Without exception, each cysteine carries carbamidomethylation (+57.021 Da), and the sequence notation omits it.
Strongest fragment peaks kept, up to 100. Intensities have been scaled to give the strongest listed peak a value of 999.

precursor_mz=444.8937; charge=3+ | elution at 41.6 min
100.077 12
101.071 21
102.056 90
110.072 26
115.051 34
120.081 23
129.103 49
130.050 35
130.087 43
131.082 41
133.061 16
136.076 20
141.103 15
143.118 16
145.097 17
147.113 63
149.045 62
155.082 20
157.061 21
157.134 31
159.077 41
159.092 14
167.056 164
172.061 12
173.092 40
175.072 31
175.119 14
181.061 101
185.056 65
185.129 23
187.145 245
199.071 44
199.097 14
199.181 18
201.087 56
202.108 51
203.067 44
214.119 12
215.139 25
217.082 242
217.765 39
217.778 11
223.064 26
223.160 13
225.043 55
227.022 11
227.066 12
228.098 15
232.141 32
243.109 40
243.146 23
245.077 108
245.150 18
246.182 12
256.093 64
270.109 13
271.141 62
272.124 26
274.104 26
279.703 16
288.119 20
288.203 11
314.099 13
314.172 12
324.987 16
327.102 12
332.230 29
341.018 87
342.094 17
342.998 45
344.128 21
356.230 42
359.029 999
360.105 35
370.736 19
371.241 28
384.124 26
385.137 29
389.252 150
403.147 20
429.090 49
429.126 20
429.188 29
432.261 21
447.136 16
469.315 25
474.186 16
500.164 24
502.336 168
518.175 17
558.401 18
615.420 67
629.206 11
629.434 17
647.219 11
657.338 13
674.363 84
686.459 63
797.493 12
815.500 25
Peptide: DEDSAEALLK(gg)K
Assignment confidence: 99%
Modifications: a diglycine remnant of ubiquitin on K10
Chemical formula: C55H93N15O23
Theoretical neutral mass: 1331.6569 Da
Error: +1.8 ppm
Bond coverage: 9 of 10
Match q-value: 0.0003
Protein: Spectrin alpha chain, non-erythrocytic 1 (SPTAN1, Q13813)
Organism: Homo sapiens
Precursor neutral mass: 1331.659 Da
Fragment assignments: y1 +K (147.113) | y2 +K(gg) (389.252) | y3 +L (502.336) | y4 +L (615.420) | y5 +A (686.459) | y6 +E (815.500) | b2 +DE (245.077) | b3 +D (360.105) | b4 +S (447.136) | b5 +A (518.175) | b6 +E (647.219) | y1-H2O (129.103) | y1-NH3 (130.087) | y2-H2O (371.241) | y6-H2O (797.493) | b2-H2O (227.066) | b3-H2O (342.094) | b4-H2O (429.126) | b5-H2O (500.164) | b6-H2O (629.206) | a2 (217.082) | internal-DSA-H2O (256.093) | internal-SAE-H2O (270.109) | internal-AEA (272.124) | internal-DSA (274.104) | internal-SAE (288.119) | internal-EAL (314.172) | internal-EDSA (403.147) | internal-LLK(gg) (469.315) | imm. E (102.056)

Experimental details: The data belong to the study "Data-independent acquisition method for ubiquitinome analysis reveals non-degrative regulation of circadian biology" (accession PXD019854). The sample was taken from Homo sapiens. The sample: strain: U2OS; material: cells; treatment: MG132 (proteasome inhibitor); dose: 10 µM; time: 4 h; medium: DMEM with 10% fetal bovine serum; extract: diGly (K-ε-GG) antibody enrichment; fraction: pool P2. Enzymatic digestion was performed using trypsin. Instrument and fragmentation method: Q Exactive, HCD.